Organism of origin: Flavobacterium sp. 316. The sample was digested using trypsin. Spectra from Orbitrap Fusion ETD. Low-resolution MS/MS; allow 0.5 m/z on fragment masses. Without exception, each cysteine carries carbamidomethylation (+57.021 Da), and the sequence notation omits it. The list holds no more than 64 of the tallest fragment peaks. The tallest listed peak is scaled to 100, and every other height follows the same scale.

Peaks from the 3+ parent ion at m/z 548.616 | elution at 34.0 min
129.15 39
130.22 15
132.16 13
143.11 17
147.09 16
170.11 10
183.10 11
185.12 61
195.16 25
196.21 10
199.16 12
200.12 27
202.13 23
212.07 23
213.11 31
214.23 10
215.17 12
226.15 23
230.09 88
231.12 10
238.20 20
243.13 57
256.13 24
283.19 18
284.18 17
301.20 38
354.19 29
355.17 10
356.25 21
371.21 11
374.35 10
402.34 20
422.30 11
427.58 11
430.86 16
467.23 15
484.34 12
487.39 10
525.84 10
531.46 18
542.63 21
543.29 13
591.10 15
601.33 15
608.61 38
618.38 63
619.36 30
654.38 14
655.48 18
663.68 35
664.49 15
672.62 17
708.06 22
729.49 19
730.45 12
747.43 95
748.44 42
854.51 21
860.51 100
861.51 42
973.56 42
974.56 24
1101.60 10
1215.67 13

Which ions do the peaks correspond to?
y1 147.09
y3 402.34
y4 531.46
y5 618.38
y6 747.43
y6++ 374.35
y7 860.51
y7++ 430.86
y8 973.56
y8++ 487.39
y9 1101.60
y10 1215.67
y10++ 608.61
y11++ 672.62
y12++ 708.06
b2 230.09
b3 301.20
y1-H2O 129.15
y5-NH3 601.33
b2-H2O 212.07
b2-NH3 213.11
b3-H2O 283.19
a2 202.13
y5 iso1 619.36
y6 iso1 748.44
y7 iso1 861.51
y8 iso1 974.56

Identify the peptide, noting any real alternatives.
DNAQNQLLESERVK
Confidence: very strong

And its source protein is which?
Gliding motility protein GldO (BB050_00766, A0A1G5KDD9, Flavobacterium anhuiense), residues 303 to 316.

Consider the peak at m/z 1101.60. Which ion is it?
Ion y9 is the peak at m/z 1101.60: the last 9 residues (QLLESERVK), charge 1+.